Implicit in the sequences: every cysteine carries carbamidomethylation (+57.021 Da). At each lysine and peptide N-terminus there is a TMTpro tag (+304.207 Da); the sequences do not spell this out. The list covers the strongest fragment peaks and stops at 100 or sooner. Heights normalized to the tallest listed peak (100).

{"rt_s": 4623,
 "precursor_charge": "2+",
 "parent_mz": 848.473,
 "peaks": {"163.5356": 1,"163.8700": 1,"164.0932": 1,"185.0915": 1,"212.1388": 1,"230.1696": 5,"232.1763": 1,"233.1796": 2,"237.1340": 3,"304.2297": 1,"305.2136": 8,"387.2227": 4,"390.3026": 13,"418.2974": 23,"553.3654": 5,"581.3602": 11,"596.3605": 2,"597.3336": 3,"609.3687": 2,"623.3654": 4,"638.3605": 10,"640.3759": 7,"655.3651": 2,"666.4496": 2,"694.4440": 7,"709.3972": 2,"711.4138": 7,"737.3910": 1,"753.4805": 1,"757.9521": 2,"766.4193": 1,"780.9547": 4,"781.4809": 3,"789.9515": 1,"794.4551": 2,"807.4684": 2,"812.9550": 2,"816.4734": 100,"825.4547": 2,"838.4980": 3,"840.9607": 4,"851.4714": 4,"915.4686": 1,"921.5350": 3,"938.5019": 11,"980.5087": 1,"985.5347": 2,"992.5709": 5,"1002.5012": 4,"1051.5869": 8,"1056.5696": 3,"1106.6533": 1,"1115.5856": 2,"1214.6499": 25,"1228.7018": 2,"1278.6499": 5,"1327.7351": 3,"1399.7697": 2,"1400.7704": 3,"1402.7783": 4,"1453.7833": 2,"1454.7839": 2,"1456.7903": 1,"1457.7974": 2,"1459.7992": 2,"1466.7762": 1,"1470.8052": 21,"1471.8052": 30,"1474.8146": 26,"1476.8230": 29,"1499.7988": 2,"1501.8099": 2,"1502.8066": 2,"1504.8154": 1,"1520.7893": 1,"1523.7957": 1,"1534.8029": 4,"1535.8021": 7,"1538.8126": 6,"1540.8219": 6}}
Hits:
1. IYISGM(ox)APRPSLA (confidence 99%)
Mods: oxidation on M6
Calculated monoisotopic mass: 1694.9350 Da
Cleavages seen: 8 of 12
Measured neutral mass: 1694.931 Da
Order taken from the database: P8-R9, P10-A13
Matched peaks: 387.2227 y4, 640.3759 y6, 711.4138 y7, 915.4686 y9, 1002.5012 y10, 1115.5856 y11, 1278.6499 y12, 418.2974 b1, 581.3602 b2, 694.4440 b3, 781.4809 b4, 838.4980 b5, 985.5347 b6, 1056.5696 b7, 655.3651 b9²⁺, 794.4551 y8-CH4SO, 851.4714 y9-CH4SO, 938.5019 y10-CH4SO, 1051.5869 y11-CH4SO, 1214.6499 y12-CH4SO, 921.5350 b6-CH4SO, 992.5709 b7-CH4SO, 390.3026 a1, 553.3654 a2, 666.4496 a3, 753.4805 a4, 816.4734 parent-CH4SO²⁺, 305.2136 intact tag

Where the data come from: The sample analysed here came from Homo sapiens. The protease here was trypsin. The peptide ions were fragmented by HCD; the mass spectrometer was Orbitrap Exploris 480.